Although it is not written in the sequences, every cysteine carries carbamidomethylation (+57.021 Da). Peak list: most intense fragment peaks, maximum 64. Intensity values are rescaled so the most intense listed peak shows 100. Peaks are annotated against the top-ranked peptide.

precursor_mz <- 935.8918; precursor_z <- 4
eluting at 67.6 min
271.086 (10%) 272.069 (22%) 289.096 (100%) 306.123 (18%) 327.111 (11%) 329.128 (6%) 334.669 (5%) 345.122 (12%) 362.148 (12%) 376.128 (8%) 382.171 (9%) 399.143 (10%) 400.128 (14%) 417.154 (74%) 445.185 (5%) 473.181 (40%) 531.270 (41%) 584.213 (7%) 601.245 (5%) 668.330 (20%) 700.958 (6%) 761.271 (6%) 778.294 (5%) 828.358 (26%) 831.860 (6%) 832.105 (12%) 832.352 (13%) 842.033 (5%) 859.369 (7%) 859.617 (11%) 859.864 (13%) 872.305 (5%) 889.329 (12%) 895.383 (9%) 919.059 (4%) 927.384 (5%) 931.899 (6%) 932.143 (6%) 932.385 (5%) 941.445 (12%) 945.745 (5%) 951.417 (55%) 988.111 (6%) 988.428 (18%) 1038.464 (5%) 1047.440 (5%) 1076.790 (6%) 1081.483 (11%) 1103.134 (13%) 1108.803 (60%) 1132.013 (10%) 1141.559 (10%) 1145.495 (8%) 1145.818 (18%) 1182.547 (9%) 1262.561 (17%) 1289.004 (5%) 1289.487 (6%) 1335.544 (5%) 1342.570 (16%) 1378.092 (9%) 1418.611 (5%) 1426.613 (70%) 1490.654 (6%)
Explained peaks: 531.270 y4 | 668.330 y5 | 334.669 y5²⁺ | 828.358 y6 | 941.445 y7 | 1141.559 y9 | 1081.483 y18²⁺ | 1132.013 y19²⁺ | 1182.547 y20²⁺ | 1262.561 y21²⁺ | 842.033 y21³⁺ | 1342.570 y22²⁺ | 895.383 y22³⁺ | 1378.092 y23²⁺ | 919.059 y23³⁺ | 1426.613 y24²⁺ | 951.417 y24³⁺ | 1490.654 y25²⁺ | 1047.440 y26³⁺ | 1108.803 y28³⁺ | 831.860 y28⁴⁺ | 289.096 b2 | 417.154 b3 | 601.245 b5 | 761.271 b6 | 889.329 b7 | 271.086 b2-H2O | 272.069 b2-NH3 | 399.143 b3-H2O | 400.128 b3-NH3 | 584.213 b5-NH3 | 872.305 b7-NH3 | 327.111 PSC-H2O internal | 329.128 PAC internal | 345.122 PSC internal | 376.128 SCQ internal | 473.181 QPSC internal | 832.105 y28⁴⁺+i | 832.352 y28⁴⁺+2i
Peptide: CQQPSCQPACCTTSCCRPSSSVSLLCHPVCR, 99%
PTMs: only the fixed ones | Molecular formula: C144H238N50O51S8 | Backbone bonds with an ion: 16 of 30 | From protein: Keratin-associated protein 10-11 (KRTAP10-11, P60412) | Position in protein: 216-246 | Taxon: Homo sapiens | Neutral mass: 3739.538 Da | Order not shown by the fragments: C1-Q2, P4-S5, S14-V22, S23-L24, P28-R31

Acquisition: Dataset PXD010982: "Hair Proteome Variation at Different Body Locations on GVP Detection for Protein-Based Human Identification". Origin (species): Homo sapiens. The study examines how the hair proteome varies between body locations (head, arm, pubic) and whether this affects detection of genetically variant peptides used for protein-based human identification. Single one-inch hairs from three individuals, four replicate hairs per body location, were analysed by bottom-up proteomics, including one replicate set prepared by protein/DNA co-extraction. Sample details: material: hair. Enzyme used for proteolysis: trypsin. Spectra from Q Exactive, fragmentation method HCD.